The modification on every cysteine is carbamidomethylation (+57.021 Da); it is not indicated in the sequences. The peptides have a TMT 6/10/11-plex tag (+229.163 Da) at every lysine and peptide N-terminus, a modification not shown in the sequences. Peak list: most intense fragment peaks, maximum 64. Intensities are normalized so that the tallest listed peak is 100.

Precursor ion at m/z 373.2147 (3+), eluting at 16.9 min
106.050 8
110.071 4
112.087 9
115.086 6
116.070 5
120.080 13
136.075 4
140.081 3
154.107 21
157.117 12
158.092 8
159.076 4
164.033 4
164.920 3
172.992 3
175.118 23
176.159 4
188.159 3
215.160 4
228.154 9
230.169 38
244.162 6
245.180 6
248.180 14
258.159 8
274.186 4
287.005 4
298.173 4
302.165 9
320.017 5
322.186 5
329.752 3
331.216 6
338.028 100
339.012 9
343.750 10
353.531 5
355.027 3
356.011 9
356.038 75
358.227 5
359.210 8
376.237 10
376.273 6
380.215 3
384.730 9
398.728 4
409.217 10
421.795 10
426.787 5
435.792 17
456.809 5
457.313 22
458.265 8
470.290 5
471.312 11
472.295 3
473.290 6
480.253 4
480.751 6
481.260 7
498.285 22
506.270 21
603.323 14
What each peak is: 175.118: y1+ +R; 322.186: y2+ +F; 409.217: y3+ +S; 506.270: y4+ +P; 603.323: y5+ +P; 302.165: y5++; 380.215: y6++ +R; 359.210: b1+ +E; 258.159: b2++ +R; 398.728: b5++ +PPS; 158.092: y1-NH3+; 498.285: b2-NH3+; 298.173: b3-NH3++; 331.216: a1+; 112.087: imm R-NH3; 120.080: imm F; 230.169: whole tag
Candidate sequences:
#1 ERPPSFR - 0.99
Chemical formula: C47[13C]4H81N14[15N]O13 | Explained intensity: 30% | Bonds covered: 6 of 6 | From protein: Arginine/serine-rich protein PNISR (Pnisr, A2AJT4) | Residues: 200-206 | Organism: Mus musculus | Neutral mass: 1116.622 Da

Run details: organism=Mus musculus. Affinity purification of biotin-tagged PI3K p110δ from primary mouse CD4+ T cells, compared with control purifications from BirA-only mice, identifies the p110δ interactome. Purifications from unstimulated and TCR-stimulated cells were compared, and the interactome of naïve CD4+ T cells was compared with that of IL-2-expanded T cell blasts. Three independent experiments were TMT10plex-labelled and pooled. Conditions of this sample: material: CD4+ T cell blasts; extract: streptavidin affinity purification; mixed: p110δ-AviTag vs control pull-down, unstimulated vs TCR-stimulated. Cleaved with trypsin. Which instrument and fragmentation? Q Exactive Plus and HCD.